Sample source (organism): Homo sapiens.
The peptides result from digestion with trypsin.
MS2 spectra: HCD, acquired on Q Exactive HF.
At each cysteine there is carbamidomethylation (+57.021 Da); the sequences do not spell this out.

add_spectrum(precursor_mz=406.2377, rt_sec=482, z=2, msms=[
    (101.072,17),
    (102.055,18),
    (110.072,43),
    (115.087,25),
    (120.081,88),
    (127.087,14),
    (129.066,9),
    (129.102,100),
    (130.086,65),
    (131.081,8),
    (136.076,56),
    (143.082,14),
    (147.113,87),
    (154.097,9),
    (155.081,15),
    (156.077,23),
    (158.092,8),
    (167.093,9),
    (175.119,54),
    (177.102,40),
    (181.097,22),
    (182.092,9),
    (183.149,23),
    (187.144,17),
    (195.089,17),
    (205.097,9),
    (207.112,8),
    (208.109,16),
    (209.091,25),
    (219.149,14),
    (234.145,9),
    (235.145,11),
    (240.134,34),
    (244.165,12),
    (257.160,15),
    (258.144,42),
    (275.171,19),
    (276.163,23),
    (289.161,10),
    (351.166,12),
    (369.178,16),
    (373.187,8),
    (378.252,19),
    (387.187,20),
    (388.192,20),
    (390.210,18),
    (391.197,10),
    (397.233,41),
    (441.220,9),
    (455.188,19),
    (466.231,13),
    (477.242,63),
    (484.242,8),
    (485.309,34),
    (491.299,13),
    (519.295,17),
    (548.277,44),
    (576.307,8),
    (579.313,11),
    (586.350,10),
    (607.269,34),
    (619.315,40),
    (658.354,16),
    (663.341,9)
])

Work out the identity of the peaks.
101.072 a1 | 129.102 y1-H2O | 130.086 y1-NH3 | 147.113 y1 | 208.109 b2-H2O | 209.091 b2-NH3 | 257.160 y2-H2O | 258.144 y2-NH3 | 275.171 y2 | 397.233 precursor-H2O^2 | 485.309 y4 | 519.295 b5-H2O | 586.350 y5

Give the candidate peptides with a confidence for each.
QPTPIQK
P(correct): 95%

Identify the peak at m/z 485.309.
Peak at m/z 485.309, assigned y4: the last 4 residues (PIQK), charge 1+.

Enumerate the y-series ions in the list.
y1, y2, y4 and y5.